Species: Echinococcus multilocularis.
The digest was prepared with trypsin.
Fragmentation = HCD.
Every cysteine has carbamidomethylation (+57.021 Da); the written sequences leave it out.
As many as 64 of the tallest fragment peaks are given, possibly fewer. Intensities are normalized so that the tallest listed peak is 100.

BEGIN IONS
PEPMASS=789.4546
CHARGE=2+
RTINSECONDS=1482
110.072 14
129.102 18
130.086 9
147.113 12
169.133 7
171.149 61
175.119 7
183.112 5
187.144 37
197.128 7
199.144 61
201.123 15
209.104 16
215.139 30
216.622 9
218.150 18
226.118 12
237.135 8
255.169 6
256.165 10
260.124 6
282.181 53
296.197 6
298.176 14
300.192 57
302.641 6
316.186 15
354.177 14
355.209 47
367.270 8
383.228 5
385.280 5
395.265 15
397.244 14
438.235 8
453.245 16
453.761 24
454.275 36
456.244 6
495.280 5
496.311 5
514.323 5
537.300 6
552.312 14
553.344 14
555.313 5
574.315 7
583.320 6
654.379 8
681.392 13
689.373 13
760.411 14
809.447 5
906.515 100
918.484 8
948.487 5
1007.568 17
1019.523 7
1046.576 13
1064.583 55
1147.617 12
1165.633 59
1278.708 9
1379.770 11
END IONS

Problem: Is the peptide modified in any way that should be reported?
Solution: No modifications to list.

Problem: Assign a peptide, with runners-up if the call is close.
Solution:
  VVTLTGTPQQVVHAK [high]

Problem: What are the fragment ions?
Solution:
y_1 +K: 147.113
y_2 +A: 218.150
y_3 +H: 355.209
y_4 +V: 454.275
y_5 +V: 553.344
y_8 +PQQ: 906.515
y_8^2: 453.761
y_9 +T: 1007.568
y_10 +G: 1064.583
y_11 +T: 1165.633
y_11^2: 583.320
y_12 +L: 1278.708
y_13 +T: 1379.770
b_2 +VV: 199.144
b_3 +T: 300.192
b_5 +LT: 514.323
y_1-H2O: 129.102
y_1-NH3: 130.086
y_2-NH3: 201.123
y_9-H2O^2: 495.280
y_10-H2O: 1046.576
y_11-H2O: 1147.617
y_11-H2O^2: 574.315
b_3-H2O: 282.181
b_4-H2O: 395.265
b_5-H2O: 496.311
b_7-H2O: 654.379
a_2: 171.149
internal TL-CO: 187.144
internal TL-H2O: 197.128
internal HA: 209.104
internal TL: 215.139
internal PQ: 226.118
internal VH: 237.135
internal TGT: 260.124
internal TLT-H2O: 298.176
internal TLT: 316.186
internal PQQ: 354.177
internal PQQV: 453.245
internal PQQVV: 552.312
internal PQQVVH: 689.373
immonium H: 110.072